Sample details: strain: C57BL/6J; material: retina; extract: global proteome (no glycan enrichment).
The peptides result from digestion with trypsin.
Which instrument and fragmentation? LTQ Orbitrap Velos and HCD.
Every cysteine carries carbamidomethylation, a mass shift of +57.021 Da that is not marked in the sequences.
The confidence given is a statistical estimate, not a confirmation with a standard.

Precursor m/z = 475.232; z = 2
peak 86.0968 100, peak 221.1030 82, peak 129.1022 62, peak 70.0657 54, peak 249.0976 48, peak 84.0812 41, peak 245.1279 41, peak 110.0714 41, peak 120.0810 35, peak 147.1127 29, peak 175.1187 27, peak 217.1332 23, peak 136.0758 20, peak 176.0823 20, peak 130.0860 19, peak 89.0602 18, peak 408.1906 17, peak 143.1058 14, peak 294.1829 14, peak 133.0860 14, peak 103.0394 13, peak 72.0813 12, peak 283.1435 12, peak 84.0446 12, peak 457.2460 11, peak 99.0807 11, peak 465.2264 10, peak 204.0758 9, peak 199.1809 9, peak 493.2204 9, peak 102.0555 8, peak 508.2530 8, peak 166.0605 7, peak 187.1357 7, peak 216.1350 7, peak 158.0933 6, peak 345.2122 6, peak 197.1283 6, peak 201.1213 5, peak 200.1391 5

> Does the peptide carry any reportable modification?
Modified: yes (cyclisation to pyroglutamate on the N-terminus).

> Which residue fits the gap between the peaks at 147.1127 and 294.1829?
The gap is 147.0702, which matches phenylalanine (F), residue mass 147.0684.

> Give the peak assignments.
y1 +K	147.1127
y2 +F	294.1829
y3 +Y	457.2460
b2 +(pyro)-QH	249.0976
b4 +PF	493.2204
y1-H2O	129.1022
y1-NH3	130.0860
a1	84.0446
a2	221.1030
a4	465.2264
int(PF-CO)	217.1332
int(PF)	245.1279
int(PFY)	408.1906
Imm-P	70.0657
Imm-K-NH3	84.0812
Imm-H	110.0714
Imm-F	120.0810
Imm-Y	136.0758

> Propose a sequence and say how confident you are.
(pyro)-QHPFYFK (confidence 99%)

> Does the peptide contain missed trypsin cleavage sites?
No missed sites.

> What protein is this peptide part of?
N-alpha-acetyltransferase 15, NatA auxiliary subunit (Naa15, Q80UM3), residues 550 to 556.